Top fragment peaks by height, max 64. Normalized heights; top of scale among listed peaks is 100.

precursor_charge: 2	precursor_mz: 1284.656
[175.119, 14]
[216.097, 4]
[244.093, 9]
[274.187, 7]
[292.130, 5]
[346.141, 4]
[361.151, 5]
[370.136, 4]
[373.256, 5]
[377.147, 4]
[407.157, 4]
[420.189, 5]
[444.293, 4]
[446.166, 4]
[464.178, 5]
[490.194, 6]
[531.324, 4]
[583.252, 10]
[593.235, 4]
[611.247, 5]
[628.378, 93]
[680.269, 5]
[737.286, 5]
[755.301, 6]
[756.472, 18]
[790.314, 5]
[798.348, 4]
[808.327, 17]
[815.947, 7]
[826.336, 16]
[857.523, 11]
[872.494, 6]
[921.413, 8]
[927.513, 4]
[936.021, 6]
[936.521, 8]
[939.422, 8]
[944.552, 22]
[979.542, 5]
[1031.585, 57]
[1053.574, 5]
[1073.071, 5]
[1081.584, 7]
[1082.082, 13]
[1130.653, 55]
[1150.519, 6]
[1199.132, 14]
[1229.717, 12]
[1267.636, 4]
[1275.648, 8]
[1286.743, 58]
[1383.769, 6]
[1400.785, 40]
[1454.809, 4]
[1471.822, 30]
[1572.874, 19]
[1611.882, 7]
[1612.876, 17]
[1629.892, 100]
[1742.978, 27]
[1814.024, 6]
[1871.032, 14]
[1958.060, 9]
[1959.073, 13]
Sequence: GDAYGFSGAIGTANGVVSSTKPSAVVR 0.99
Mods: none
Chemical formula: C111H178N32O38
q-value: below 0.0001
Protein: Hypothetical lipoprotein (Fjoh_4268, A5FBZ6)
Residues: 255-281
Organism: Flavobacterium johnsoniae
Measured neutral mass: 2567.297 Da
Stretches of unproven order: G1-A3
Interpreted peaks: 175.119 [y1], 216.097 [a3], 244.093 [b3], 274.187 [y2], 292.130 [int. AYG], 373.256 [y3], 407.157 [b4], 444.293 [y4], 446.166 [b5-18], 464.178 [b5], 531.324 [y5], 583.252 [a6], 593.235 [b6-18], 611.247 [b6], 628.378 [y6], 680.269 [b7-18], 737.286 [b8-18], 755.301 [b8], 756.472 [y7], 808.327 [b9-18], 826.336 [b9], 857.523 [y8], 921.413 [b10-18], 936.021 [y20(2+)], 936.521 [y20(2+) isotope], 939.422 [b10], 944.552 [y9], 979.542 [y21(2+)], 1031.585 [y10], 1073.071 [y23-17(2+)], 1081.584 [y23(2+)], 1082.082 [y23(2+) isotope], 1130.653 [y11], 1150.519 [b13-18], 1229.717 [y12], 1275.648 [precursor-18(2+)], 1286.743 [y13], 1383.769 [y14-17], 1400.785 [y14], 1454.809 [y15-17], 1471.822 [y15], 1572.874 [y16], 1611.882 [y17-18], 1612.876 [y17-17], 1629.892 [y17], 1742.978 [y18], 1814.024 [y19], 1871.032 [y20], 1958.060 [y21], 1959.073 [y21 isotope]

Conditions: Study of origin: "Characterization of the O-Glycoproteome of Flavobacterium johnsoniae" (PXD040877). The sample was obtained from Flavobacterium johnsoniae UW101. Experimental condition: strain: UW101; extract: SDS-PAGE gel bands, trypsin digest. Protein cleavage by trypsin. Instrument | Orbitrap Fusion Lumos.